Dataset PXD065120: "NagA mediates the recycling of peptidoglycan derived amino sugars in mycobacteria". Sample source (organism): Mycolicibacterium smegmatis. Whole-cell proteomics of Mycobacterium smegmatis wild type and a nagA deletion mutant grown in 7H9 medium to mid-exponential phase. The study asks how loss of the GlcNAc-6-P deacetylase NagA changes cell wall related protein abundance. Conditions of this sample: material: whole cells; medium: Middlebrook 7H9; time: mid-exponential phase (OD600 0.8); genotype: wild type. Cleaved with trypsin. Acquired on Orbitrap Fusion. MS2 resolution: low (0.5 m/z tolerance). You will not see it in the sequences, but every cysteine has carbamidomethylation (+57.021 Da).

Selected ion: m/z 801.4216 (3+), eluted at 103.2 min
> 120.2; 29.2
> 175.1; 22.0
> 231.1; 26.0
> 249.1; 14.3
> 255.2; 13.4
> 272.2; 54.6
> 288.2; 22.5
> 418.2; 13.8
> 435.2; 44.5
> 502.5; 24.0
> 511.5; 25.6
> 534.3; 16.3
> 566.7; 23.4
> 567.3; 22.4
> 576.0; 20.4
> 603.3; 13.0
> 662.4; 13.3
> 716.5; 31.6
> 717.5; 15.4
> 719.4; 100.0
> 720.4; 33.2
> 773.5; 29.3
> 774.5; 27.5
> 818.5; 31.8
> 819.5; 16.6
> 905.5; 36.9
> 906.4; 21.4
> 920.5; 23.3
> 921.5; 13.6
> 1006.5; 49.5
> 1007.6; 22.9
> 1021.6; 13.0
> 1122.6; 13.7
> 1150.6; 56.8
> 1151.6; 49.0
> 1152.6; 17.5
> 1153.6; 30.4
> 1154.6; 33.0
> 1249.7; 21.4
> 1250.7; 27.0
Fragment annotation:
175.1 y1
272.2 y2
435.2 y3
534.3 y4
662.4 y5
719.4 y6
818.5 y7
905.5 y8
1006.5 y9
1153.6 y10
603.3 b5
716.5 b6
773.5 b7
920.5 b8
1021.6 b9
511.5 b9(2+)
1150.6 b10
576.0 b10(2+)
1249.7 b11
255.2 y2-NH3
418.2 y3-NH3
120.2 Imm-F
717.5 b6 M+1
720.4 y6 M+1
819.5 y7 M+1
906.4 y8 M+1
921.5 b8 M+1
1007.6 y9 M+1
1151.6 b10 M+1
Interpretation: RVAEFLGFTEVFTSVGQVYPR, confident, 99%
Elemental formula: C112H168N28O31
Calculated monoisotopic mass: 2401.2430 Da
Mass error: -0.0 ppm
Bond coverage: 16 of 20
From protein: Adenylosuccinate lyase (purB, A0R4I6)
Residues: 215-235